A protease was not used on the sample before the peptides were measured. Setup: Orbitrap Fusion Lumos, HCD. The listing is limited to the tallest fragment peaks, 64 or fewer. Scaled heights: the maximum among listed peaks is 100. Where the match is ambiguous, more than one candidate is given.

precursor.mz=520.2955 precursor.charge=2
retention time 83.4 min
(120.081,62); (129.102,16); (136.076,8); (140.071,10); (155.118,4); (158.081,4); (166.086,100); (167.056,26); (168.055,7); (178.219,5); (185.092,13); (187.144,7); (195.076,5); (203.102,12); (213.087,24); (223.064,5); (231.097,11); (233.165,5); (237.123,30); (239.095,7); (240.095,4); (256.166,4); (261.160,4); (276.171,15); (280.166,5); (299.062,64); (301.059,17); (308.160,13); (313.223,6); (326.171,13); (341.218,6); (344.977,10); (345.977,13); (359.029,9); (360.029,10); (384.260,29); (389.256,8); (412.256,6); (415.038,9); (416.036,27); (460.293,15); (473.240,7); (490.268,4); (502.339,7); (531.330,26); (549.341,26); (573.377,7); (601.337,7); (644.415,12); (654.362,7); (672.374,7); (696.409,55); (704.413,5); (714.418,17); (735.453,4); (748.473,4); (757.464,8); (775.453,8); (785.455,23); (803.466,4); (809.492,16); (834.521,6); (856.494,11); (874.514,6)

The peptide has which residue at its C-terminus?
Phenylalanine [F].

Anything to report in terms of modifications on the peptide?
No, nothing to report.

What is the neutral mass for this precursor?
1038.576 Da, the result of (m/z minus 1.00728) times 2.

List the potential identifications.
ETIFKLAAF
Conf.: 99%

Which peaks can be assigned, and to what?
y1 166.086; y2 237.123; y3 308.160; y5 549.341; y6 696.409; y7 809.492; b2 231.097; b7 803.466; b2-H2O 213.087; b3-H2O 326.171; b4-H2O 473.240; b5-H2O 601.337; b6-H2O 714.418; b7-H2O 785.455; b8-H2O 856.494; a2 203.102; int. IF-CO 233.165; int. LAA 256.166; int. IF 261.160; int. FK 276.171; int. KLA 313.223; int. KLAA 384.260; int. IFK 389.256; int. FKLA 460.293; int. IFKL 502.339; immonium F 120.081

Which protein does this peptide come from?
FERM domain-containing protein 4B (FRMD4B, Q9Y2L6), residues 175 to 183.